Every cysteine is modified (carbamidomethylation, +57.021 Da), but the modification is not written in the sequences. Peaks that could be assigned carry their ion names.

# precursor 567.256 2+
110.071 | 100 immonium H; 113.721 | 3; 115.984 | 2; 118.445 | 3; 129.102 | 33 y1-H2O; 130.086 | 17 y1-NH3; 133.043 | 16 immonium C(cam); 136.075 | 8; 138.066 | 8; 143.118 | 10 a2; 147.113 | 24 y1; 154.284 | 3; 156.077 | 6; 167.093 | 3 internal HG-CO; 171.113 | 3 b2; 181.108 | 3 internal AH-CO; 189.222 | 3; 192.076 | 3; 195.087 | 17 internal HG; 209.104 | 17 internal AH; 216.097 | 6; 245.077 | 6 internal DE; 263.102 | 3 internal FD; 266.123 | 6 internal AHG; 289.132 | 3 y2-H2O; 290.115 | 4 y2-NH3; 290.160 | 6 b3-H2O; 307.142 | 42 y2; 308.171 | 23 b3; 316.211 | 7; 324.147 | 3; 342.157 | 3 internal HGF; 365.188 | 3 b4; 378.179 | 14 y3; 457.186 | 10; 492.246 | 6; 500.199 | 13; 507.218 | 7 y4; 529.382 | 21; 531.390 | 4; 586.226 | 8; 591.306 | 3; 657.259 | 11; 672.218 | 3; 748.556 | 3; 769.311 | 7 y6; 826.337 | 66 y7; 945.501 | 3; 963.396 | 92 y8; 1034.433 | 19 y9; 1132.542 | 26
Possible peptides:
#1 VAHGFDEACK [99%]
Modified residues: only the fixed ones
Chemical formula: C48H72N14O16S
Monoisotopic mass: 1132.4971 Da
Intensity explained: 77%
Backbone bonds with an ion: 8 of 9
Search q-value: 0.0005
Order not fixed by the main ion series: F5-D6

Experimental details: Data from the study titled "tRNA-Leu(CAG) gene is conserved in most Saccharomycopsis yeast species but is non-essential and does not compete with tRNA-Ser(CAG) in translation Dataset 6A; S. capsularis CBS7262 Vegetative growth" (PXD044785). This one is from Saccharomycopsis capsularis. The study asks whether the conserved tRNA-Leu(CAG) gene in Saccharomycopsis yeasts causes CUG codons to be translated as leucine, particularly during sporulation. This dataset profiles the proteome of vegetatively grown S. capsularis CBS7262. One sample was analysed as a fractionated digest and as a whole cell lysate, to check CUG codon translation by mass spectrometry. Cleaved with trypsin. The mass spectrometer was Q Exactive. Charge deconvolution was applied to those fragments whose charge was readable.